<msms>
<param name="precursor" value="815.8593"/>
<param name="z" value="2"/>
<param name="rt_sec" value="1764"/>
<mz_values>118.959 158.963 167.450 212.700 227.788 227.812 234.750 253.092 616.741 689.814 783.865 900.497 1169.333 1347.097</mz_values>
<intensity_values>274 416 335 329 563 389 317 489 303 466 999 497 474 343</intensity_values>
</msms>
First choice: DHSM[+15.9949]EDPDKKGEAR, probability 0.60
Measured neutral mass: 1629.704 Da
Peak identities:
783.87,precursor-CH4SO++
900.50,y8+
253.09,b2+
689.81,y12++

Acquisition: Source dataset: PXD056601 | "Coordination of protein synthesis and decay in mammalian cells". The sample originates from Mus musculus. The sample was digested using trypsin. MS2 spectra: HCD, acquired on Orbitrap Exploris 480.